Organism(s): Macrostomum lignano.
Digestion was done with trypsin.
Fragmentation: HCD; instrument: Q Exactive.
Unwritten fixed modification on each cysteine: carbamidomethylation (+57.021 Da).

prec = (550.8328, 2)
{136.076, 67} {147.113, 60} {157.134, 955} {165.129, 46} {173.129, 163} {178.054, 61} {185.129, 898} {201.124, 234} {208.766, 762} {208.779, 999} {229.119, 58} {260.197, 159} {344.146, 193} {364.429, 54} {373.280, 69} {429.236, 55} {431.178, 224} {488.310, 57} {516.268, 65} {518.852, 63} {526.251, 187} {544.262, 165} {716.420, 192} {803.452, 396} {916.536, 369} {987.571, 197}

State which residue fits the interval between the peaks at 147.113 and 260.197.
The peaks are 113.084 apart, matching leucine or isoleucine (L/I) with residue mass 113.084.

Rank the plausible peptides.
- IALSLDDIIK, confident

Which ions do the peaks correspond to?
mz,ion
147.113,y1
260.197,y2
373.280,y3
488.310,y4
716.420,y6
803.452,y7
916.536,y8
987.571,y9
185.129,b2
157.134,a2
173.129,internal LS-CO
201.124,internal LS
229.119,internal LD
344.146,internal LDD
429.236,internal LSLD
431.178,internal SLDD

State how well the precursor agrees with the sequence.
The error is +2.0 ppm relative to the theoretical m/z of 550.8317.

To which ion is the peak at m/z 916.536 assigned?
Peak m/z 916.536 -> y8: the last 8 residues (LSLDDIIK), charge 1+.

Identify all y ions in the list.
y1, y2, y3, y4, y6, y7, y8 and y9.

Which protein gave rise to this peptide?
RRM domain-containing protein (BOX15_Mlig001018g11, A0A267GLZ9), residues 5 to 14.